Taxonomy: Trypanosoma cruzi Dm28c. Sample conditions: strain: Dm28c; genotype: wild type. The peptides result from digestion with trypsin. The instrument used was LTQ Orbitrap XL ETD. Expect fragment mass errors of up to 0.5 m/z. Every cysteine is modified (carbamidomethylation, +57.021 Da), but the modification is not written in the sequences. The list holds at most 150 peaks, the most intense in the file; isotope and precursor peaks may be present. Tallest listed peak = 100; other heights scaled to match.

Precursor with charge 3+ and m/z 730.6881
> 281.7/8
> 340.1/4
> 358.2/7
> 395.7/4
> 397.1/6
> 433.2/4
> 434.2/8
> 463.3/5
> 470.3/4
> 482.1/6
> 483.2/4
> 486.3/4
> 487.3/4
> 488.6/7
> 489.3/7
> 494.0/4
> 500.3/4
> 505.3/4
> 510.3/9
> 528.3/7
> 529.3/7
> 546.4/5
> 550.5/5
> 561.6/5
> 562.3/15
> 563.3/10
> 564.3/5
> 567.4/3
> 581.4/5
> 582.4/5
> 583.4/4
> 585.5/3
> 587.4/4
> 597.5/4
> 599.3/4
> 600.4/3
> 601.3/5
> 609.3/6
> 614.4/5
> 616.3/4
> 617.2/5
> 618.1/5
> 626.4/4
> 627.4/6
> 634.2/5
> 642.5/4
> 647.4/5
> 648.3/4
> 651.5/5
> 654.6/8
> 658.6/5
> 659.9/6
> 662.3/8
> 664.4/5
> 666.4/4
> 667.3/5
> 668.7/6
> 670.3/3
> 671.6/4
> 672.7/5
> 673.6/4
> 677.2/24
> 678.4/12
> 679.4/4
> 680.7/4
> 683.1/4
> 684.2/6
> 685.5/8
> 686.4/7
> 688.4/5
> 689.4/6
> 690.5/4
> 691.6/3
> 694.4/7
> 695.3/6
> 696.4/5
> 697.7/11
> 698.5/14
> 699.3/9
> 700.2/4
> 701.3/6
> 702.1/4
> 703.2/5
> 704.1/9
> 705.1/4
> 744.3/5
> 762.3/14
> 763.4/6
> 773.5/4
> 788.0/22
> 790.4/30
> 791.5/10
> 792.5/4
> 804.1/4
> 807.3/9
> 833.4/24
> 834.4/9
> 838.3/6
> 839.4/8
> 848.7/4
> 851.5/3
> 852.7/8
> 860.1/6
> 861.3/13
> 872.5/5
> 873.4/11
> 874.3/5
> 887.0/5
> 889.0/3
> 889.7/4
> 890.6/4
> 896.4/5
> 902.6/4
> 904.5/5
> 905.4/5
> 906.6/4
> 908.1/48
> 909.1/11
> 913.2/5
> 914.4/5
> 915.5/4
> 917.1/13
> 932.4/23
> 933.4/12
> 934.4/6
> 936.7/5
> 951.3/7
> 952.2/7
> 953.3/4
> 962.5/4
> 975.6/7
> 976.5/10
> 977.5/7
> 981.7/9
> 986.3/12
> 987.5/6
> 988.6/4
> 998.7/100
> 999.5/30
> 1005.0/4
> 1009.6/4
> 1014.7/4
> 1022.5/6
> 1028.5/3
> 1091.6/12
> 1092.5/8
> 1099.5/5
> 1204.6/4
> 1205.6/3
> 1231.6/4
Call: GHYT[Formyl]EGAELIDSVLDVCRK (confidence 0.90)
Matched intensity: 32%; Bonds covered: 11 of 18; Precursor neutral mass: 2189.042 Da; Order not fixed by the main ion series: G1-H2, T4-E5, G6-A7, S12-V13, V16-K19
Ions assigned: 998.7 -> y17(2+); 908.1 -> y16-18(2+); 790.4 -> y6; 677.2 -> y5; 788.0 -> y14(2+); 562.3 -> y4; 917.1 -> y16(2+); 1091.6 -> y9; 986.3 -> b9; 678.4 -> y5 M+1; 873.4 -> b8; 976.5 -> y8; 791.5 -> y6 M+1; 1092.5 -> y9 M+1; 977.5 -> y8 M+1; 358.2 -> b3; 1099.5 -> b10; 874.3 -> b8 M+1; 744.3 -> b7; 1204.6 -> y10; 1205.6 -> y10 M+1